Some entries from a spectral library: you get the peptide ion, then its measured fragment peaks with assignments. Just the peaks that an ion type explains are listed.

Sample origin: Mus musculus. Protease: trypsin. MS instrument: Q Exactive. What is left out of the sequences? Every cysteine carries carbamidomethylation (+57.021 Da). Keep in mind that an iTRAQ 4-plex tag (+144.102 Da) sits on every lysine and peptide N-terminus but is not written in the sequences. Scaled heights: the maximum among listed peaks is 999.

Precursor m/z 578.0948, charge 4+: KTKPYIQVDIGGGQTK
101.071 = 98 <immonium Q>
145.108 = 75 <tag ion>
251.659 = 90 <y3-H2O 2+>
291.215 = 535 <y1>
350.893 = 176 <b5 3+>
388.589 = 110 <b6 3+>
392.262 = 662 <y2>
395.779 = 203 <b3 2+>
431.275 = 311 <b7 3+>
502.640 = 245 <b9 3+>
503.295 = 196 <y3-NH3>
525.837 = 755 <b5 2+>
582.380 = 527 <b6 2+>
634.364 = 234 <y5>
646.408 = 897 <b7 2+>
673.374 = 82 <y6-H2O>
674.360 = 86 <y6-NH3>
691.386 = 559 <y6>
695.944 = 117 <b8 2+>
744.945 = 89 <b9-NH3 2+>
753.457 = 999 <b9 2+>
790.552 = 103 <b3>
804.472 = 76 <y7>
1050.669 = 71 <b5>
Probability: 0.99